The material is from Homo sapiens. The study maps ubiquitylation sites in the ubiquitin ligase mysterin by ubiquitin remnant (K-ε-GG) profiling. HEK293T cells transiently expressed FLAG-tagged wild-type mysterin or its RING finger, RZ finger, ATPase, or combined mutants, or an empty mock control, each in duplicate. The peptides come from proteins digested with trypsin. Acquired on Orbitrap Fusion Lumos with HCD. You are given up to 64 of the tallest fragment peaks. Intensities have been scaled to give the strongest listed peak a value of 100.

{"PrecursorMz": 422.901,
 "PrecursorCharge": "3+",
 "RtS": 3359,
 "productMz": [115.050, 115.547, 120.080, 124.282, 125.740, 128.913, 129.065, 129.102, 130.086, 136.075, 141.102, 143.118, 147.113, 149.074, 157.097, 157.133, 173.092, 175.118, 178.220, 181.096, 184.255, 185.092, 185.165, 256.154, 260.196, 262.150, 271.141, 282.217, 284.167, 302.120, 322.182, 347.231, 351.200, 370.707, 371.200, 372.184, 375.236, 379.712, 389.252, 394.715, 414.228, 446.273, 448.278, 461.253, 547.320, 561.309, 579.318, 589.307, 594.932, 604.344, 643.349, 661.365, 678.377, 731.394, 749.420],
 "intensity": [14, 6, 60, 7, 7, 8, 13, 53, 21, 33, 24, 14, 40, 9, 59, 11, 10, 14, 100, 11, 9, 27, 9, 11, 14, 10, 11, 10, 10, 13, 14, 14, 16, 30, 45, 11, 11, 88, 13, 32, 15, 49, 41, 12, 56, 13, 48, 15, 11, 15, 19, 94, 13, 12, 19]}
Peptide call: GAFK[GG]AVMTSIK
Conf.: very high
Not ruled out: none
Modifications: a diglycine remnant of ubiquitin on K4
Intensity explained: 35%
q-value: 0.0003
From protein: Isoleucine--tRNA ligase, cytoplasmic (IARS1, P41252)
Protein's organism: Homo sapiens
Measured neutral mass: 1265.681 Da
Peak identities: Imm-F (120.08); b2 (129.07); y1-H2O (129.10); y1-NH3 (130.09); y1 (147.11); y2 (260.20); y3 (347.23); y4 (448.28); internal-AFK[GG] (461.25); y5-H2O (561.31); y5 (579.32); b5 (589.31); y6-NH3 (661.37); y6 (678.38); y7 (749.42)